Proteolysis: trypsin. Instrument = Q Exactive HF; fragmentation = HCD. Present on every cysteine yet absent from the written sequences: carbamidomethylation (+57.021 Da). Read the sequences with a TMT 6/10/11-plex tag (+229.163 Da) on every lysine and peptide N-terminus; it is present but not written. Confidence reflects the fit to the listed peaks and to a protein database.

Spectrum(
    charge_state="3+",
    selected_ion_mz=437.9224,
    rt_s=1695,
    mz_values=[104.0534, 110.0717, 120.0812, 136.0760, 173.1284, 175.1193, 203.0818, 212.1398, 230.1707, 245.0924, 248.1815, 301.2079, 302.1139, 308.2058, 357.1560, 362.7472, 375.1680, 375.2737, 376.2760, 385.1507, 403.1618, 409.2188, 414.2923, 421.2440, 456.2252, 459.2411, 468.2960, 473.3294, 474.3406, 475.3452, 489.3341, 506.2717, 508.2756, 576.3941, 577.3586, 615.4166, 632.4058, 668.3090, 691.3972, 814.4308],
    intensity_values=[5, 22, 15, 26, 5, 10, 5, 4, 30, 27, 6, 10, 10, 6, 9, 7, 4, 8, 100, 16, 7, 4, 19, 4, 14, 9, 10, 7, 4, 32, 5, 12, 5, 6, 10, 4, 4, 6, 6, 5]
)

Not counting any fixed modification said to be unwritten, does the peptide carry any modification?
No, nothing to report.

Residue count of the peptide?
Residue count: 7.

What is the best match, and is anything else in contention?
AIYNNMK (confidence 98%)

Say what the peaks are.
ion	m/z
y(1) +K	376.2760
b(1) +A	301.2079
b(2) +I	414.2923
b(3) +Y	577.3586
b(4) +N	691.3972
Imm-M	104.0534
Imm-Y	136.0760
tag ion	230.1707

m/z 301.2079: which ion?
For m/z 301.2079, the assignment is b(1): the first residue (A), charge 1+.

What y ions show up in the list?
y1.

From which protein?
Sarcoplasmic/endoplasmic reticulum calcium ATPase 1 (Atp2a1, Q64578), residues 752 to 758 (shared; other genes: 5).

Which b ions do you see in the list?
b1, b2, b3 and b4.